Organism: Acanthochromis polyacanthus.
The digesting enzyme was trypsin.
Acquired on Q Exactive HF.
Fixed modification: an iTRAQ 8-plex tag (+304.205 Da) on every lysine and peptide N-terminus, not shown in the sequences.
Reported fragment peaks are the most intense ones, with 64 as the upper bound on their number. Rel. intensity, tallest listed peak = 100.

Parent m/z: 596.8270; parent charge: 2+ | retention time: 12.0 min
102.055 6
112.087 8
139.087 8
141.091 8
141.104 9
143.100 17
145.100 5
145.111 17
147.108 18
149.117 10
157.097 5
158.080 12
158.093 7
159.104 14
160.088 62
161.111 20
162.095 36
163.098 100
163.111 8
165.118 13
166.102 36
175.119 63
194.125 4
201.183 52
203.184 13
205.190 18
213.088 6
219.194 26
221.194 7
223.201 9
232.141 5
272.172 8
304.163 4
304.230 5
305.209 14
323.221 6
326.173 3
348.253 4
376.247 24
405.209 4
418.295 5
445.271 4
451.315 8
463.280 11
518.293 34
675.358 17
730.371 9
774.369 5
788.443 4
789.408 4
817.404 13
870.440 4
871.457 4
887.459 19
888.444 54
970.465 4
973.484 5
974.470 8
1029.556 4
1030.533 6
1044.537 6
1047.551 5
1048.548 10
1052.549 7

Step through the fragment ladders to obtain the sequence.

A neutral mass of 1191.639 Da follows from the precursor at m/z 596.8270 with charge 2+.

y ladder, starting at 19.018 for water plus a proton, read from the C-terminus:
y1 175.119: +156.101 = R
y2 304.163: +129.044 = E
y3 405.209: +101.046 = T
y4 518.293: +113.084 = L/I
y6 730.371: +212.078 = possibly D + P
y7 817.404: +87.033 = S
From the last y ion to the whole peptide (MH+): 375.24 = A with the terminal +304.21

Take a proton (1.007) as the start and read the b series from the N-terminus:
b1 376.247: +375.240 = A with the terminal +304.21
b2 463.280: +87.033 = S
b4 675.358: +212.078 = possibly D + P
b5 788.443: +113.085 = L/I
Step from the final b ion to the whole peptide (MH+ - H2O): 386.19 = an unassigned stretch

The steps fix AS<212.078>LTER, where a mass stands for residues that they leave open. L stands for leucine or isoleucine, which have the same mass.

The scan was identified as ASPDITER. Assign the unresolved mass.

Gap 212.078 -> PD (212.080)
Peptide mass: 1191.640 Da (calculated).

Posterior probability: 99%
Assignments: 102.055 [imm E], 112.087 [imm R-NH3], 158.093 [y1-NH3], 175.119 [y1], 304.163 [y2], 305.209 [tag ion], 326.173 [int(PDI)], 348.253 [a1], 376.247 [b1], 405.209 [y3], 445.271 [b2-H2O], 463.280 [b2], 518.293 [y4], 675.358 [b4], 730.371 [y6], 788.443 [b5], 817.404 [y7]